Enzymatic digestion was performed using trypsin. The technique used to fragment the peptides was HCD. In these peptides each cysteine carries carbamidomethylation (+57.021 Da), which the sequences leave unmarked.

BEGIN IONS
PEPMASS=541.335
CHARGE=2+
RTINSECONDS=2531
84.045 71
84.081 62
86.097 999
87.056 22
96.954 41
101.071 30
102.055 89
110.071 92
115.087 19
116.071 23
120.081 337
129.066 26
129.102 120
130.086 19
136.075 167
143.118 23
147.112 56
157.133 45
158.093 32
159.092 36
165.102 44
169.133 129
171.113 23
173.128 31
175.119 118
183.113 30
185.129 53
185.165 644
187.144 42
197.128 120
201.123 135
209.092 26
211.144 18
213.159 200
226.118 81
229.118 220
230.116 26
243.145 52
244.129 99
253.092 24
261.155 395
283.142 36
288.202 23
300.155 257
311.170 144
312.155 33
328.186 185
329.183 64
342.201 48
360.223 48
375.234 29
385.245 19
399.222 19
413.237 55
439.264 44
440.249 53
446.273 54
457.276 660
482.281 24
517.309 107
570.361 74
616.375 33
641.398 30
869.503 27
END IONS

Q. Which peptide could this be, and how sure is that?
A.
1. VLDLAIPVNK	0.99

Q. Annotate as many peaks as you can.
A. 84.081 imm K-NH3 | 86.097 imm L/I | 87.056 imm N | 129.102 y1-H2O | 130.086 y1-NH3 | 147.112 y1 | 157.133 int LA-CO | 169.133 int PV-CO | 185.129 int LA | 185.165 a2 | 197.128 int PV | 201.123 int LD-CO | 211.144 int IP | 213.159 b2 | 229.118 int LD | 243.145 y2-H2O | 244.129 y2-NH3 | 261.155 y2 | 300.155 int DLA | 311.170 int PVN | 328.186 b3 | 342.201 int LDL | 360.223 y3 | 413.237 int LDLA | 439.264 y4-H2O | 440.249 y4-NH3 | 457.276 y4 | 570.361 y5 | 641.398 y6 | 869.503 y8